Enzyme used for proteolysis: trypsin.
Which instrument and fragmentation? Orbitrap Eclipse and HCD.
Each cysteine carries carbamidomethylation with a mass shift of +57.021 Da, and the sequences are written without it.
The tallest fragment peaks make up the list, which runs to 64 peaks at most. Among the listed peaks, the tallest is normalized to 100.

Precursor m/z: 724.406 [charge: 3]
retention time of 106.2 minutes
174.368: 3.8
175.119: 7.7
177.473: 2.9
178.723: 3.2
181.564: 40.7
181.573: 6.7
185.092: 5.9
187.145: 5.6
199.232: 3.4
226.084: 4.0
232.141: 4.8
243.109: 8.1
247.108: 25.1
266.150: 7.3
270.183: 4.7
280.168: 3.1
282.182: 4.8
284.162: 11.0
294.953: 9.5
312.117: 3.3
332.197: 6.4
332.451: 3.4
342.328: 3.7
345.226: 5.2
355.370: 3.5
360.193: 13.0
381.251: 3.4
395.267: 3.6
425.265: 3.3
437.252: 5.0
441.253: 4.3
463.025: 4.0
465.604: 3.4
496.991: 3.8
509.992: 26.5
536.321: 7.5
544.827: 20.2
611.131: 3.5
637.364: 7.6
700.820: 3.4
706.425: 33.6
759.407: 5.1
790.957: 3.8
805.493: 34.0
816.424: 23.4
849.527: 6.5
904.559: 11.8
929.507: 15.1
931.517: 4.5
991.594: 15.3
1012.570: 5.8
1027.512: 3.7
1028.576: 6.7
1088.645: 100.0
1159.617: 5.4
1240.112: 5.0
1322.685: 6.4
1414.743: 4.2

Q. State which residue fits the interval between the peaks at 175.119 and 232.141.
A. The observed gap, 57.022, agrees with the residue mass of glycine (G), 57.021.

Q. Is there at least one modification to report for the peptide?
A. Yes. Modification list: acetylation on K14.

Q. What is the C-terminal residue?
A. R, arginine.

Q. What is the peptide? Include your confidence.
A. NQLPLAIVYMVIGK[Acetyl]EDIGR
Conf.: 99%
Runners-up: none

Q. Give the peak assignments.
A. {"816.42": "y7", "929.51": "y8", "243.11": "b2", "175.12": "y1", "637.36": "b6", "1028.58": "y9", "849.53": "b8", "1322.69": "y11", "1159.62": "y10", "345.23": "y3", "759.41": "y6", "232.14": "y2", "226.08": "b2-NH3"}

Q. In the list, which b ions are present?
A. b2, b6 and b8.

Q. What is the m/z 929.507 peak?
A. Peak at m/z 929.507, assigned y8: the last 8 residues (IGKEDIGR), charge 1+.